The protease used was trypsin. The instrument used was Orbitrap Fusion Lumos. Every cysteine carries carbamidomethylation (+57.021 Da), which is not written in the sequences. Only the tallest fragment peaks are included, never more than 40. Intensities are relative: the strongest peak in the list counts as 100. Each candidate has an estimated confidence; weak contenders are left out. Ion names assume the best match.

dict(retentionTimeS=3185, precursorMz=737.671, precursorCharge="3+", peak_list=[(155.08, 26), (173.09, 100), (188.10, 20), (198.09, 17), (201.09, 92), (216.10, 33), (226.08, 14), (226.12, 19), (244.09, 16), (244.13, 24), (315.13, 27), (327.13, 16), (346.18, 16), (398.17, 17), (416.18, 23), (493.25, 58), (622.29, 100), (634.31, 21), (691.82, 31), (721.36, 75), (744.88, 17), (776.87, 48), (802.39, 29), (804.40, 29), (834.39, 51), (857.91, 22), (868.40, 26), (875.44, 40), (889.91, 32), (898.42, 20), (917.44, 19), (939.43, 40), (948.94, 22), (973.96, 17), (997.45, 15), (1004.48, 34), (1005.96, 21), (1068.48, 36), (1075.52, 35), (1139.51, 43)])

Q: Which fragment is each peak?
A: y3 +NGR = 346.18 | y4 +F = 493.25 | y5 +E = 622.29 | y6 +V = 721.36 | y7 +M[+15.9949] = 868.40 | y8 +A = 939.43 | y9 +E = 1068.48 | y10 +A = 1139.51 | y11++ +K = 634.31 | y12++ +D = 691.82 | y14++ +GI = 776.87 | y15++ +D = 834.39 | y16++ +Q = 898.42 | y17++ +T = 948.94 | y18++ +N = 1005.96 | b2 +AE = 201.09 | b3 +N = 315.13 | b4 +T = 416.18 | y7-CH4SO = 804.40 | y8-CH4SO = 875.44 | y9-CH4SO = 1004.48 | y10-CH4SO = 1075.52 | y14-CH4SO++ = 744.88 | y15-CH4SO++ = 802.39 | y16-NH3++ = 889.91 | y18-CH4SO++ = 973.96 | y18-NH3++ = 997.45 | b4-H2O = 398.17 | a2 = 173.09 | internal NT-CO = 188.10 | internal NT-H2O = 198.09 | internal NT = 216.10 | internal EN-H2O = 226.08 | internal EN = 244.09 | internal DK = 244.13

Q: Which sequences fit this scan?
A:
1. AENTQDGIDKAEAM[+15.9949]VEFNGR 0.99

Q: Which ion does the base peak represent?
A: The identity of the m/z 173.09 peak is a2: the first 2 residues (AE), charge 1+, minus CO.

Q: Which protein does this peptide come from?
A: Aldehyde-alcohol dehydrogenase 2 (ADH2, Q24803), residues 361 to 380 (shared; other genes: 2).